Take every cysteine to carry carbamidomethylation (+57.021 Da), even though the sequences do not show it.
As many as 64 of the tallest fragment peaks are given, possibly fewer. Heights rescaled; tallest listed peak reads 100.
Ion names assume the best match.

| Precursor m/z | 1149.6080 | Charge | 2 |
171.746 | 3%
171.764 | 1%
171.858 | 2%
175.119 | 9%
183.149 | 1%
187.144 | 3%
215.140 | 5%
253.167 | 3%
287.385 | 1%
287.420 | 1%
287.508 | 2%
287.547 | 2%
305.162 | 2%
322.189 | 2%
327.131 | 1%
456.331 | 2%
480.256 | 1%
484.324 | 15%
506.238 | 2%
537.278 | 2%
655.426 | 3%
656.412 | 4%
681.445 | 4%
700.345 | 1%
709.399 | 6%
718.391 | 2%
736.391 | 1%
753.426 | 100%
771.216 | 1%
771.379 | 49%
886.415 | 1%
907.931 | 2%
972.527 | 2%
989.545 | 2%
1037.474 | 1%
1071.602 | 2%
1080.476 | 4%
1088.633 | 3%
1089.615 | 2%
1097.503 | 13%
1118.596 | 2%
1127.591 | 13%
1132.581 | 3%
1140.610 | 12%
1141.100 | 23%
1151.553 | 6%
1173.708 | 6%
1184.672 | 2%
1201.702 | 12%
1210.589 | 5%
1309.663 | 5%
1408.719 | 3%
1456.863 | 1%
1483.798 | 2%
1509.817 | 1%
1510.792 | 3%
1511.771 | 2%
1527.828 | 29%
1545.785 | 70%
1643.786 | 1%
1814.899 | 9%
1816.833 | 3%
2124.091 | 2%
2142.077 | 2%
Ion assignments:
175.12  y1
322.19  y2
480.26  y4
537.28  y5
700.35  y6
771.38  y7
886.42  y8
1097.50  y10
1210.59  y11
1309.66  y12
1408.72  y13
1545.79  y14
1814.90  y17
907.93  y17 2+
215.14  b2
484.32  b4
753.43  b7
989.55  b9
1088.63  b10
1201.70  b11
1527.83  b14
2124.09  b20
305.16  y2-NH3
1080.48  y10-NH3
1643.79  y15-NH3
736.39  b7-NH3
972.53  b9-NH3
1071.60  b10-NH3
1184.67  b11-NH3
1509.82  b14-H2O
1510.79  b14-NH3
187.14  a2
456.33  a4
1173.71  a11
1140.61  precursor-H2O 2+
1141.10  precursor-NH3 2+
327.13  int. PND
506.24  int. PGDHV
Peptide candidates:
1) TLLRPGDHVVIPNDAYGGTFR [confident]
Modified residues: none
Molecular formula: C103H160N30O30
Calculated monoisotopic mass: 2297.1917 Da
Precursor mass error: +4.3 ppm
Explained intensity: 84%
Source protein: Cystathionine gamma-synthase (OGH68_23175, A0ABY6ID04)
Location: 92-112
Taxon: Streptomyces peucetius
Measured neutral mass: 2297.201 Da

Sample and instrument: The sample was taken from Streptomyces peucetius subsp. caesius. Peptides were generated by digestion with trypsin. The instrument was Q Exactive HF, and the fragmentation method was HCD.